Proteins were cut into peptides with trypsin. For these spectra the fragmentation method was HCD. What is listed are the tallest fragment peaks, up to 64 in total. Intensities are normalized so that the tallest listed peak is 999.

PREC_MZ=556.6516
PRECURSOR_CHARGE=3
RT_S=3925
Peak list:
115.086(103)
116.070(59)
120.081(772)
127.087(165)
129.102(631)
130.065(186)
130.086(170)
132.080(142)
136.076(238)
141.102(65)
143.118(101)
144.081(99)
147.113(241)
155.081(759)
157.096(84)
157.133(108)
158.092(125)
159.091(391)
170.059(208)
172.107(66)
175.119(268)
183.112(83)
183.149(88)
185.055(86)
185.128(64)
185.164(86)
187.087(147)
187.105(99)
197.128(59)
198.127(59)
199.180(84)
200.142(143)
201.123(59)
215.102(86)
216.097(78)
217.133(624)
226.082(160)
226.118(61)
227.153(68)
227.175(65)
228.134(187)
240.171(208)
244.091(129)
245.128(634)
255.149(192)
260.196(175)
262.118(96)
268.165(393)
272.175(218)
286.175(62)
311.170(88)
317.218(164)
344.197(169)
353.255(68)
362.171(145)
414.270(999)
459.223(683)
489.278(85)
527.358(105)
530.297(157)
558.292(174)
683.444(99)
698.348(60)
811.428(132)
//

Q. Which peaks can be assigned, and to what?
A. {"147.113": "y1", "260.196": "y2", "317.218": "y3", "414.270": "y4", "527.358": "y5", "683.444": "y7", "245.128": "b2", "344.197": "b3", "459.223": "b4", "558.292": "b5", "129.102": "y1-H2O", "130.086": "y1-NH3", "217.133": "a2", "530.297": "a5", "228.134": "int. AGV", "268.165": "int. LPG", "362.171": "int. FVD", "120.081": "imm(F)"}

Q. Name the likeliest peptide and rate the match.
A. PFVDVLNEAGVLPGIK
Probability correct: 99%

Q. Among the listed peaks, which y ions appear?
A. y1, y2, y3, y4, y5 and y7.

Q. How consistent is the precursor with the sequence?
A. The theoretical value, m/z 556.6504, yields a relative error of +2.1 ppm.

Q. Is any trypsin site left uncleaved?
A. None.

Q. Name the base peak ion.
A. m/z 414.270 is due to y4, that is, the last 4 residues (PGIK), charge 1+.